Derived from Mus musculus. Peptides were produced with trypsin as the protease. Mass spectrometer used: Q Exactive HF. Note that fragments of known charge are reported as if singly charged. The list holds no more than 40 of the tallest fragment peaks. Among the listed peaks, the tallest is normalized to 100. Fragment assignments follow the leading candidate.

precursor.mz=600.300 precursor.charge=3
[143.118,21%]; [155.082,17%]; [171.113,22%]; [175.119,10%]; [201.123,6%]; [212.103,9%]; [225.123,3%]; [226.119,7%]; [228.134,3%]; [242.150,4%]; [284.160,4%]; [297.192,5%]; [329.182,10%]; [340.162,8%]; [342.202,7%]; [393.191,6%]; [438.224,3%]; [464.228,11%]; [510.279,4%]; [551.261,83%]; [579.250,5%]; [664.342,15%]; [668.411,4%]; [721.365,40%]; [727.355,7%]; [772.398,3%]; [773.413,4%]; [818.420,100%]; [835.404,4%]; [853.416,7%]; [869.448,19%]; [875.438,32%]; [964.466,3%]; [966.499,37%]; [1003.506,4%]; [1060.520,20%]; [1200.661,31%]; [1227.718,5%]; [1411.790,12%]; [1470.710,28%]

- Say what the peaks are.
  175.119 y(1); 393.191 y(3); 464.228 y(4); 551.261 y(5); 664.342 y(6); 721.365 y(7); 818.420 y(8); 875.438 y(9); 438.224 y(9)^2+; 1003.506 y(11); 1060.520 y(12); 1470.710 y(17); 171.113 b(2); 228.134 b(3); 329.182 b(4); 853.416 b(11); 835.404 b(11)-H2O; 143.118 a(2); 155.082 internal-PG; 201.123 internal-IS; 212.103 internal-GPG; 226.119 internal-PGA; 340.162 internal-PGAN

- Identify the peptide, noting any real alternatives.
  AVGTPGANAGGAGPGISAMSR
How sure: 0.99
Competing matches: n/a

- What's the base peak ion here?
  m/z: 818.420 | Ion: y(8) | Description: the last 8 residues (PGISAMSR), charge 1+

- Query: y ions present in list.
  y1, y3, y4, y5, y6, y7, y8, y9, y11, y12 and y17.

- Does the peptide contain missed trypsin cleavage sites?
  It has none.

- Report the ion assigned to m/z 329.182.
  Ion b(4) is the peak at m/z 329.182: the first 4 residues (AVGT), charge 1+.